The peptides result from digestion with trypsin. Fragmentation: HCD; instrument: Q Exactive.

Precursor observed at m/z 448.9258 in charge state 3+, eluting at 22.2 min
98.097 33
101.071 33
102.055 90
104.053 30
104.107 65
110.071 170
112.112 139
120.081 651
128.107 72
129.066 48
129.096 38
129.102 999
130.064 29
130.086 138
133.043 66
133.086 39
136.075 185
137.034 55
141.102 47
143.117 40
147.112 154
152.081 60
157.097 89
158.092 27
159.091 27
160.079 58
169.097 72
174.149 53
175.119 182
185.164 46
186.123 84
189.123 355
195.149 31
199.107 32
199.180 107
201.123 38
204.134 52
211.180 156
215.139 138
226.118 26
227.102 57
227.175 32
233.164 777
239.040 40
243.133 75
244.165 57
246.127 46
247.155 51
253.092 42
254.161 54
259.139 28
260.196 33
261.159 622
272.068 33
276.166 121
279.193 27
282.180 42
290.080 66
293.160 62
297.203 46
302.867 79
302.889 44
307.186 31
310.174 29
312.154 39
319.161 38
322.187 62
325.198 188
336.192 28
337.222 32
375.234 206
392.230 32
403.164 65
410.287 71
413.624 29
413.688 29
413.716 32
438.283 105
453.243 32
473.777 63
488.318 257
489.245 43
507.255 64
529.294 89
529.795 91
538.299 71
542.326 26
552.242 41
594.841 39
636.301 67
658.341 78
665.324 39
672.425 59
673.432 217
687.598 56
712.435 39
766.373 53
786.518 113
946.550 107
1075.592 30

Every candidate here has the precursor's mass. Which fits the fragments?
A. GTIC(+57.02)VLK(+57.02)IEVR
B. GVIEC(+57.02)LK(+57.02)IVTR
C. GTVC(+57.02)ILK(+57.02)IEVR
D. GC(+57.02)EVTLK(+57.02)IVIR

B = GVIEC(+57.02)LK(+57.02)IVTR. A count of matched b and y ions gives 1 for A, 13 for B, 1 for C and 2 for D.

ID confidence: 0.90
Explained peaks: 175.119 is y1, 276.166 is y2, 375.234 is y3, 488.318 is y4, 673.432 is y5, 337.222 is y5^2, 786.518 is y6, 946.550 is y7, 473.777 is y7^2, 1075.592 is y8, 538.299 is y8^2, 594.841 is y9^2, 157.097 is b2, 158.092 is y1-NH3, 259.139 is y2-NH3, 529.294 is y8-H2O^2, 129.102 is a2, 403.164 is int. IEC(+57.02), 102.055 is Imm-E, 133.043 is Imm-C(cam), 529.795 is y8-H2O^2 iso1